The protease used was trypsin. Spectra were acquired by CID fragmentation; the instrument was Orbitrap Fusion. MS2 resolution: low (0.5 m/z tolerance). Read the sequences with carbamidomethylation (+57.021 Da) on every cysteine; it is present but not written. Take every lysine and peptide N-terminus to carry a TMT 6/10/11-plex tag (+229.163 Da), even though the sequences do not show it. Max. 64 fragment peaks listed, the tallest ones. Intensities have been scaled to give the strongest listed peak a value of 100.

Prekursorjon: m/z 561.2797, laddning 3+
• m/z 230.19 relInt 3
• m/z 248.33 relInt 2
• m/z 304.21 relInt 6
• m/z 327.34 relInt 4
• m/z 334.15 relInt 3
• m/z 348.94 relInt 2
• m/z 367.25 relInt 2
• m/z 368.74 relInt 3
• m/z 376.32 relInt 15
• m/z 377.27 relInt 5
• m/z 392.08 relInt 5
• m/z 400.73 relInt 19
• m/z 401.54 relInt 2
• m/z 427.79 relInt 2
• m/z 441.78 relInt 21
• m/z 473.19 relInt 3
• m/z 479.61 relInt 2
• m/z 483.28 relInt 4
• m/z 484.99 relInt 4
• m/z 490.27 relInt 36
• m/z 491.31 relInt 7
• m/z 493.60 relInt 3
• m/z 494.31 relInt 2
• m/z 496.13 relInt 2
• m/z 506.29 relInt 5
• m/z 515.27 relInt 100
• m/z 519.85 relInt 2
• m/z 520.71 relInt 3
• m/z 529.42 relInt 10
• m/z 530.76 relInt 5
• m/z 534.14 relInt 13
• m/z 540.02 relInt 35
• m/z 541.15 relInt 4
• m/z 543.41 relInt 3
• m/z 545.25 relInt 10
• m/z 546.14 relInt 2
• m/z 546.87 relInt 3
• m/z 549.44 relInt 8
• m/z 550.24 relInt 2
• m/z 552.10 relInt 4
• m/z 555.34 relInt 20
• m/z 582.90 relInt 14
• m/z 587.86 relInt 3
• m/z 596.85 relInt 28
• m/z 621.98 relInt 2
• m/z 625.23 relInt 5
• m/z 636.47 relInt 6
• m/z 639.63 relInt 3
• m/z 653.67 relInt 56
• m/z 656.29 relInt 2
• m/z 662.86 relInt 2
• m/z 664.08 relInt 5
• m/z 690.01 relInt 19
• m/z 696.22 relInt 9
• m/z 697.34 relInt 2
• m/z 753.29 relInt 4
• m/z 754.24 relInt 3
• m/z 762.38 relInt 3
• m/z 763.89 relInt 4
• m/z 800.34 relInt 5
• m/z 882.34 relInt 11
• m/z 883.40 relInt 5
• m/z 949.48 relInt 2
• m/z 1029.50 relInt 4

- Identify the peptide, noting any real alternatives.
    HEEAGEM[Oxidation]YNK (secure, 99%)

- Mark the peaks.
  367.25 b1, 376.32 y1, 400.73 y4++, 441.78 b6++, 473.19 y2-NH3, 490.27 y2, 491.31 y2 M+1, 496.13 b2, 515.27 b7++, 529.42 y7++, 555.34 p-H2O+++, 596.85 b8++, 625.23 b3, 653.67 b9++, 696.22 b4, 697.34 b4 M+1, 753.29 b5, 800.34 y4, 882.34 b6, 883.40 b6 M+1, 1029.50 b7

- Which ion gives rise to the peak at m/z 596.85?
  m/z 596.85 is assigned as b8++, that is, the first 8 residues (HEEAGEMY), charge 2+.

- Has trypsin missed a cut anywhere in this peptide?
  Zero.